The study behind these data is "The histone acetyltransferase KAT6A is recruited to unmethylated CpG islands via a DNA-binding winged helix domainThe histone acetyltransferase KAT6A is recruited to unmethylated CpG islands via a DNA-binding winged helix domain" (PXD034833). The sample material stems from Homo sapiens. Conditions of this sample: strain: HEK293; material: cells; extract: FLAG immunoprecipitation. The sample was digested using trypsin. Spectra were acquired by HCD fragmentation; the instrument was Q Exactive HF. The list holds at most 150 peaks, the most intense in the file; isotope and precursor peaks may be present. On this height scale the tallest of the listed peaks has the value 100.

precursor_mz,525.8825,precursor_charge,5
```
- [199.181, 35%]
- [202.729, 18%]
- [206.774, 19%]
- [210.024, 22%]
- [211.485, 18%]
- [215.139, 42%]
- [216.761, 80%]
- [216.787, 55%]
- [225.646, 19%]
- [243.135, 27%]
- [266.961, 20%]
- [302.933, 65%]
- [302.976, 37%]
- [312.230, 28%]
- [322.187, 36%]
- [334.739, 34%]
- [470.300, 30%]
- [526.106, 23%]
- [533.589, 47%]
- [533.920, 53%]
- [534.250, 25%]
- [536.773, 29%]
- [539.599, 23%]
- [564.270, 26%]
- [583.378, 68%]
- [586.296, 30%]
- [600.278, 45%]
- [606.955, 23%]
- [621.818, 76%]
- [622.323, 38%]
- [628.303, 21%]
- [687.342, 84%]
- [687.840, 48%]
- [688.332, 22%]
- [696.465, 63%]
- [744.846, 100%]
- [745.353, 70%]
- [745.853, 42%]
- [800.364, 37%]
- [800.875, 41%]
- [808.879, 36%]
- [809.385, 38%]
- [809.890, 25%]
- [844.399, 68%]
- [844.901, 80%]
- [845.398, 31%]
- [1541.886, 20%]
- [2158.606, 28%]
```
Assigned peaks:
| m/z | ion |
|---|---|
| 322.187 | y(2) |
| 536.773 | y(8)++ |
| 586.296 | y(9)++ |
| 621.818 | y(10)++ |
| 687.342 | y(11)++ |
| 744.846 | y(12)++ |
| 808.879 | y(13)++ |
| 539.599 | y(13)+++ |
| 844.399 | y(14)++ |
| 583.378 | b(5) |
| 696.465 | b(6) |
| 800.364 | y(13)-NH3++ |
| 199.181 | a(2) |
| 215.139 | int LE-CO |
| 243.135 | int LE |
| 622.323 | y(10)++ iso1 |
| 687.840 | y(11)++ iso1 |
| 745.353 | y(12)++ iso1 |
| 745.853 | y(12)++ iso2 |
| 809.385 | y(13)++ iso1 |
| 809.890 | y(13)++ iso2 |
| 844.901 | y(14)++ iso1 |
| 845.398 | y(14)++ iso2 |
Candidates, best first: {"IIKEVLLEAQDMAVRDHNVEFR": "probable"}
Modifications: none
Molecular formula: C115H189N33O35S
Calculated mass: 2624.3745 Da
Protein: Large ribosomal subunit protein uL22m (MRPL22, Q9NWU5)
Protein positions: 110-131
Measured neutral mass: 2624.376 Da
Order not fixed by the main ion series: I1-V5, L7-E8, R15-E20, F21-R22